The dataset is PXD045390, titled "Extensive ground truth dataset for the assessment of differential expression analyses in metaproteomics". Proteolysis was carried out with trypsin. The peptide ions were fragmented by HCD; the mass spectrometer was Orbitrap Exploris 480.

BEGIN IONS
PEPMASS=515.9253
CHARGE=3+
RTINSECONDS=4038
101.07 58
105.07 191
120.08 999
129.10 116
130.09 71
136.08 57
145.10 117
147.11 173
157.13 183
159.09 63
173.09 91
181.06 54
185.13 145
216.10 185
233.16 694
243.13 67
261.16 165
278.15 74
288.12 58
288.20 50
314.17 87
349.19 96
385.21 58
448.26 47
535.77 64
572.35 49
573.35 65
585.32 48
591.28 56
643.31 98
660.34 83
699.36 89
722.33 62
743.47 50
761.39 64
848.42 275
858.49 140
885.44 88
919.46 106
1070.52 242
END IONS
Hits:
* FLSQGGAWNHVAMK: 0.99
Modifications: none
Calculated mass: 1544.7558 Da
Cleavages seen: 9 of 13
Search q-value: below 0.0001
Matched peaks: 101.07 is immonium Q | 120.08 is immonium F | 129.10 is y1-H2O | 130.09 is y1-NH3 | 147.11 is y1 | 159.09 is immonium W | 216.10 is int. SQ | 233.16 is a2 | 261.16 is b2 | 278.15 is y2 | 349.19 is y3 | 448.26 is y4 | 535.77 is y10 2+ | 585.32 is y5 | 591.28 is y11-NH3 2+ | 643.31 is y12 2+ | 699.36 is y6 | 885.44 is y7 | 1070.52 is y10
Probable co-eluting peptide: LASTWEGIR (2+), giving 185.13 is b2 | 288.20 is y2 | 660.34 is y5 | 761.39 is y6 | 848.42 is y7 | 919.46 is y8